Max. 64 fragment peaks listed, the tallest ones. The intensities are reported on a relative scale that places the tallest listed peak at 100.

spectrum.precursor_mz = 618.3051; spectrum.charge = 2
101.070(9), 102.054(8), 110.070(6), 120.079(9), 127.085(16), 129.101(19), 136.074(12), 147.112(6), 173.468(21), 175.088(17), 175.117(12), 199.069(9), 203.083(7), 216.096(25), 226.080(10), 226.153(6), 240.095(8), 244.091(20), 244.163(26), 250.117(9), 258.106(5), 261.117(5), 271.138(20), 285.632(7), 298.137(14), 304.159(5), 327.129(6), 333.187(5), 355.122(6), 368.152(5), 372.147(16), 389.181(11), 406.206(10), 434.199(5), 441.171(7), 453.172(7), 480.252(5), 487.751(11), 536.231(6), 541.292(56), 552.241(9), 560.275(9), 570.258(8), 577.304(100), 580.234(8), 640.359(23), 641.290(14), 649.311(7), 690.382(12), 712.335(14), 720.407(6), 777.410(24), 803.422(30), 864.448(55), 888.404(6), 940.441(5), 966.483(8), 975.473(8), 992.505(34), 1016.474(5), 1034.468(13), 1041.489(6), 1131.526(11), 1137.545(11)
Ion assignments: y1 +R (175.117), y3 +GT (333.187), y4 +F (480.252), y5 +P (577.304), y6 +I (690.382), y7 +S (777.410), y8 +S (864.448), y9 +Q (992.505), b2 +NE (244.091), b3 +Q (372.147), y5-NH3 (560.275), y9-NH3 (975.473), y9-H2O 2+ (487.751), b2-H2O (226.080), b3-NH3 (355.122), b4-H2O (441.171), a2 (216.096), internal EQ-H2O (240.095), internal EQ (258.106), immonium Q (101.070), immonium E (102.054), immonium F (120.079)
Plausible peptides:
1. NEQSSIPFGTR 99%
Mods: none | Mass error: +1.2 ppm | Matched intensity: 44% | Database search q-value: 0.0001 | Residues the ladder does not order: N1-E2, G9-T10
Likely also present: VGNYYVPAEPK, 2+, precursor 618.81. Ions: y1 (147.112), y2 (244.163), b3 (271.138), b4 (434.199), y5 (541.292), y6 (640.359), y7 (803.422), y8 (966.483), y10 (1137.545)

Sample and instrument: The sample derives from Labeo rohita. Recorded for this sample: material: intestine tissue; treatment: vehicle (PBS injection); time: 48 hours post infection. Proteolysis was carried out with trypsin. Fragmentation was carried out by HCD, with Orbitrap Fusion as the instrument.